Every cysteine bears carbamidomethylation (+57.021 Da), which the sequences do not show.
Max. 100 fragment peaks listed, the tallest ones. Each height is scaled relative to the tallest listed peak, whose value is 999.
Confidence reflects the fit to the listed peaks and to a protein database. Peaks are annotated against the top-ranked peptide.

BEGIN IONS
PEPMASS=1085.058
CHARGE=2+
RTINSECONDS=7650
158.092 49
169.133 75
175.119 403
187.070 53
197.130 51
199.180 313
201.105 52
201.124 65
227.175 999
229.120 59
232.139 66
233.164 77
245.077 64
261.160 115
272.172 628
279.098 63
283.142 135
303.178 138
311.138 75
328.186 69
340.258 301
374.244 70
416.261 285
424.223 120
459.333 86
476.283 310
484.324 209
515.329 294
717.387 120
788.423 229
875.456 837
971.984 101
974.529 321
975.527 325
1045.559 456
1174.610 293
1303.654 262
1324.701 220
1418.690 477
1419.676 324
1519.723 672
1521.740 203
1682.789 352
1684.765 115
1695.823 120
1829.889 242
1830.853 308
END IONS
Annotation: y1-NH3 = 158.092, y1 = 175.119, a2 = 199.180, b2 = 227.175, y2 = 232.139, internal LF-CO = 233.164, internal DE = 245.077, internal LF = 261.160, internal FY-CO = 283.142, y3 = 303.178, internal FY = 311.138, internal DVL = 328.186, b3 = 340.258, internal LLF = 374.244, y4 = 416.261, internal LFY = 424.223, y5 = 515.329, y7 = 717.387, y8 = 788.423, y9 = 875.456, y18(2+) = 971.984, y10 = 974.529, y10 isotope = 975.527, y11 = 1045.559, y12 = 1174.610, y13 = 1303.654, y14 = 1418.690, y15 = 1519.723, b14-H2O = 1521.740, y16 = 1682.789
Candidate sequences:
  ILLFYTDEEAVSASDVLAGR: 0.99
PTMs: none; Formula: C97H153N23O33; Theoretical neutral mass: 2168.1001 Da; Intensity explained: 73%; Bond coverage: 17 of 19; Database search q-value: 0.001; Protein: Outer membrane porin (SPO3430, Q5LMY2); Location: 264-283; Protein's organism: Ruegeria pomeroyi; Precursor neutral mass: 2168.101 Da; Cleavage: one end was not made by the enzyme; Order taken from the database: S14-D15

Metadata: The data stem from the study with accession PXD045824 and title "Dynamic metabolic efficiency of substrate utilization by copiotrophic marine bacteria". Species listed for the study: Alteromonas macleodii and Ruegeria pomeroyi DSS-3. Conditions of this sample: strain: DSS-3; material: cells; medium: acetate. Enzyme used for proteolysis: trypsin. Spectra were acquired on Orbitrap Fusion.